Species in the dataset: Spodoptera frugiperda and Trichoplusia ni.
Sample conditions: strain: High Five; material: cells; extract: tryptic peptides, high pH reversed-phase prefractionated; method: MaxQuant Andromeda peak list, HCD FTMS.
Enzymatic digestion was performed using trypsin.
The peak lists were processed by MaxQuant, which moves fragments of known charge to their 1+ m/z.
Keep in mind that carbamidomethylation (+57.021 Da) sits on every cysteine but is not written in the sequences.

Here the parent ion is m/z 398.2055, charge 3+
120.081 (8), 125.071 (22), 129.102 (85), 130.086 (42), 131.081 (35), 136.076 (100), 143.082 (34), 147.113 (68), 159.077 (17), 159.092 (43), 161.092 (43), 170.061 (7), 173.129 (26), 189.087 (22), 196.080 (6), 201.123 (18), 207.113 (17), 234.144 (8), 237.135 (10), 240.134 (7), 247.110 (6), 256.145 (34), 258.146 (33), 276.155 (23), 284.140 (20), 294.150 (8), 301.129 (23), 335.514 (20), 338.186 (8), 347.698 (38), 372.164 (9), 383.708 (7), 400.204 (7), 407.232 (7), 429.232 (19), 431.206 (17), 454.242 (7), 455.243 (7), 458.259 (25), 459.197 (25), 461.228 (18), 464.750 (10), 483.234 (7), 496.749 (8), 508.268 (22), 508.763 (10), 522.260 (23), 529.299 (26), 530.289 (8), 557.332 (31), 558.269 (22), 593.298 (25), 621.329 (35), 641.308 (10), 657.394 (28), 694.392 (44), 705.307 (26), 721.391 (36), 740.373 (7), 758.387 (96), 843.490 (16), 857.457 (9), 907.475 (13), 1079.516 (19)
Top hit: LSAYHVM[+15.9949]VEK
Confidence: 99%
Mods: oxidation on M7; Molecular formula: C53H85N13O16S; Theoretical neutral mass: 1191.5958 Da; Mass error: -0.9 ppm; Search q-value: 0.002; Neutral mass: 1191.595 Da; Residues whose order the peaks leave open: M7-V8
Matched peaks:
120.081 8 none
125.071 22 none
129.102 85 y1-H2O
130.086 42 y1-NH3
131.081 35 none
136.076 100 immonium Y
143.082 34 none
147.113 68 y1
159.077 17 none
159.092 43 none
161.092 43 none
170.061 7 none
173.129 26 a2
189.087 22 none
196.080 6 none
201.123 18 b2
207.113 17 none
234.144 8 none
237.135 10 none
240.134 7 none
247.110 6 none
256.145 34 none
258.146 33 y2-H2O
276.155 23 y2
284.140 20 none
294.150 8 none
301.129 23 none
335.514 20 none
338.186 8 none
347.698 38 none
372.164 9 int. AYH
383.708 7 none
400.204 7 none
407.232 7 none
429.232 19 y7-CH4SO++
431.206 17 none
454.242 7 none
455.243 7 none
458.259 25 y4-CH4SO
459.197 25 int. SAYH
461.228 18 y7++
464.750 10 y8-CH4SO++
483.234 7 none
496.749 8 y8++
508.268 22 none
508.763 10 none
522.260 23 y4
529.299 26 none
530.289 8 none
557.332 31 y5-CH4SO
558.269 22 none
593.298 25 none
621.329 35 y5
641.308 10 none
657.394 28 none
694.392 44 y6-CH4SO
705.307 26 none
721.391 36 none
740.373 7 y6-H2O
758.387 96 y6
843.490 16 none
857.457 9 y7-CH4SO
907.475 13 none
1079.516 19 y9